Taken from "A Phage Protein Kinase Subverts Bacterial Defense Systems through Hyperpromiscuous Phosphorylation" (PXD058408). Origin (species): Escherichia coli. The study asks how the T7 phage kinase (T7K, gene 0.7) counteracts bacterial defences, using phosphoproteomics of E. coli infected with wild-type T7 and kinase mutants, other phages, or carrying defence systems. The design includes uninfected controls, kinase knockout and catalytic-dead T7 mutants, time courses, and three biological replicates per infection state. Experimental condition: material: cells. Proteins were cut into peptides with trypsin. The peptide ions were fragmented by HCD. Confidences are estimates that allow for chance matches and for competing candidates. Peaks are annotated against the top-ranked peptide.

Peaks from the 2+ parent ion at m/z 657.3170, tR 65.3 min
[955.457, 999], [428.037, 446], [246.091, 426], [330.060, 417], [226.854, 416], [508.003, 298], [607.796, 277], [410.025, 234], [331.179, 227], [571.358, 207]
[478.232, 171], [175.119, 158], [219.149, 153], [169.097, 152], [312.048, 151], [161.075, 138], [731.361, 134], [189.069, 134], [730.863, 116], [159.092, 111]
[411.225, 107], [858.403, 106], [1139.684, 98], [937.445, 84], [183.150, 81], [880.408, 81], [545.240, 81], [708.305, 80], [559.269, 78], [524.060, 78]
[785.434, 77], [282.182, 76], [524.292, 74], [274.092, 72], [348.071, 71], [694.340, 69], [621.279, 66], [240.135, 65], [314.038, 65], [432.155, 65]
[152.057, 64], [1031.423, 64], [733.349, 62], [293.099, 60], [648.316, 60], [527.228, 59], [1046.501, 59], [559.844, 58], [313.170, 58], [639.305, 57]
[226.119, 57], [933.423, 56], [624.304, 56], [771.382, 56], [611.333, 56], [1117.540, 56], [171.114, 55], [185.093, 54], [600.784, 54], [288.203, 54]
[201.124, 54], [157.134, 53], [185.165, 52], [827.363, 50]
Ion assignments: {"411.225": "y3 +YTK", "858.403": "y7", "955.457": "y8 +P", "478.232": "y8^2", "189.069": "b2 +GM", "246.091": "b3 +G", "937.445": "y8-H2O", "161.075": "a2", "648.316": "precursor-H2O^2", "432.155": "int. PSC[+57.0215]S", "545.240": "int. PSC[+57.0215]SI", "708.305": "int. PSC[+57.0215]SIY"}
Putative IDs:
  GMGIPSC[+57.0215]SIYTK (very high, 99%)
PTMs: carbamidomethylation on C7; Calculated monoisotopic mass: 1312.6155 Da; Mass error: +3.0 ppm; Matched intensity: 30%; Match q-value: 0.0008; From protein: Purine nucleoside phosphorylase DeoD-type (deoD, P0ABP9); Position in protein: 64-75; Specificity: one end was not made by the enzyme